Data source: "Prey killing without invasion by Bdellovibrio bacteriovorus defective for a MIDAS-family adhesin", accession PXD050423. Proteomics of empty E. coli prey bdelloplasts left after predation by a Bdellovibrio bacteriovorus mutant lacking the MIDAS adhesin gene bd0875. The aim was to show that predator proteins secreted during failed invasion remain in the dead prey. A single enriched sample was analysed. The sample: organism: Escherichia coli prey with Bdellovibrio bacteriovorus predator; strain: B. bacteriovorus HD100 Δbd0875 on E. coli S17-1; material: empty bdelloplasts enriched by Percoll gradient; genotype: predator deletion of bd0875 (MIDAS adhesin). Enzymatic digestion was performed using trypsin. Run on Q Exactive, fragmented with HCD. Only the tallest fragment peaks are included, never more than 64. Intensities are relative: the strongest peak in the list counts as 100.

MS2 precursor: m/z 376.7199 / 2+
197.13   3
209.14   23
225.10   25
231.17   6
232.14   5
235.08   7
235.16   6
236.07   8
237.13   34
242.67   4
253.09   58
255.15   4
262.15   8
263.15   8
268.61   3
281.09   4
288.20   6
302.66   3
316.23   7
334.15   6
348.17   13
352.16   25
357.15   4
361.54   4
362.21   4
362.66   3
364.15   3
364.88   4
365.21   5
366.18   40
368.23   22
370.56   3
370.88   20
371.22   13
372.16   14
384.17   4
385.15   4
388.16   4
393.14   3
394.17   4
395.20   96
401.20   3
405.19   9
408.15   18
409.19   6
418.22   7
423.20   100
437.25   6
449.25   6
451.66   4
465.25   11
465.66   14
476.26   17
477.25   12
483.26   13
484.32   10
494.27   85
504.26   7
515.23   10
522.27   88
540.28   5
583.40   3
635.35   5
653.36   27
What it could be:
1. VGLDHVL 0.95
Modifications: none
Elemental formula: C34H57N9O10
Error: +3.2 ppm
Bond coverage: 4 of 6
Peptide ends: one end was not made by the enzyme
Matched peaks: 231.17 -> y2, 368.23 -> y3, 465.25 -> y4-H2O, 483.26 -> y4, 494.27 -> a5, 504.26 -> b5-H2O, 522.27 -> b5, 635.35 -> y6-H2O, 653.36 -> y6